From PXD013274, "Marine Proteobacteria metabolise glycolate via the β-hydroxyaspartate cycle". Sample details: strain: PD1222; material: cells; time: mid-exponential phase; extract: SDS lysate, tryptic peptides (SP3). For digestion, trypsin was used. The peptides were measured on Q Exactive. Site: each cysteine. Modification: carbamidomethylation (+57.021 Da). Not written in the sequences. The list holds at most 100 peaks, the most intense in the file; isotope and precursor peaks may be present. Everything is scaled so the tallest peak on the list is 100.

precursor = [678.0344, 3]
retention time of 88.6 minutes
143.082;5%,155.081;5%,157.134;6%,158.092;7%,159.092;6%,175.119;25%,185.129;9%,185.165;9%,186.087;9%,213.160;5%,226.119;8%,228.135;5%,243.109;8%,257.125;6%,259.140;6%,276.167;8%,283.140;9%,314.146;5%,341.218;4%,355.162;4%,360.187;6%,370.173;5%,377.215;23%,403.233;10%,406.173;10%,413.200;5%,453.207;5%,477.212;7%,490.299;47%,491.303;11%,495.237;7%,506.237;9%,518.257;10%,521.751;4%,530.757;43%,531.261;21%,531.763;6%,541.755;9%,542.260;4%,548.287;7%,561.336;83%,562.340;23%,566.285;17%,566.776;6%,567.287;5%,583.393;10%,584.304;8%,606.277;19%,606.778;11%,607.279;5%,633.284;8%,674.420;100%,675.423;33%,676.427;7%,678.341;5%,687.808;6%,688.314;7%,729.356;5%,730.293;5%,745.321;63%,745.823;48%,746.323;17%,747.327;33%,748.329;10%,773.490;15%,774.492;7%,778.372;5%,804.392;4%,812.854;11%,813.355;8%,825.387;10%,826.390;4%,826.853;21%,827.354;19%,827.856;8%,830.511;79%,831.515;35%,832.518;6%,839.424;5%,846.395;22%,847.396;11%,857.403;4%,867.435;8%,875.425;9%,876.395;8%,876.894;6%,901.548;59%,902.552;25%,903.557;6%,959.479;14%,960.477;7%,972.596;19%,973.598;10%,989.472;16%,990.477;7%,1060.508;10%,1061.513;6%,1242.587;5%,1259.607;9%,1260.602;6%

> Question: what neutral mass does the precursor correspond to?
Applying (m/z − 1.00728) × 3 yields 2031.081 Da.

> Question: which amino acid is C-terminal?
Arginine, i.e. R.

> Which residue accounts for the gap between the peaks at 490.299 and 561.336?
Difference 71.037, in line with alanine (A) (residue mass 71.037).

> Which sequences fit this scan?
GPQSTIYGANAAAGVIAITTR [0.99]

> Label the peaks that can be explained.
175.12 -> y1; 276.17 -> y2; 377.22 -> y3; 490.30 -> y4; 561.34 -> y5; 674.42 -> y6; 773.49 -> y7; 830.51 -> y8; 901.55 -> y9; 155.08 -> b2; 283.14 -> b3; 370.17 -> b4; 584.30 -> b6; 804.39 -> b8; 875.43 -> b9; 989.47 -> b10; 1060.51 -> b11; 1259.61 -> b14; 158.09 -> y1-NH3; 259.14 -> y2-NH3; 360.19 -> y3-NH3; 453.21 -> b5-H2O; 729.36 -> b7-H2O; 1242.59 -> b14-NH3; 143.08 -> AA internal; 157.13 -> IA-CO internal; 185.13 -> IA internal; 185.17 -> VI-CO internal; 186.09 -> AN internal; 213.16 -> VI internal; 226.12 -> PQ internal; 228.14 -> AGV internal; 243.11 -> GAN internal; 257.13 -> ANA internal; 314.15 -> GANA internal; 341.22 -> AGVI internal; 406.17 -> YGAN internal; 491.30 -> y4 iso1; 562.34 -> y5 iso1; 675.42 -> y6 iso1; 676.43 -> y6 iso2; 774.49 -> y7 iso1; 831.52 -> y8 iso1; 832.52 -> y8 iso2; 902.55 -> y9 iso1; 903.56 -> y9 iso2; 990.48 -> b10 iso1; 1061.51 -> b11 iso1; 1260.60 -> b14 iso1

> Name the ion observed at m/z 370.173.
For m/z 370.173, the assignment is b4: the first 4 residues (GPQS), charge 1+.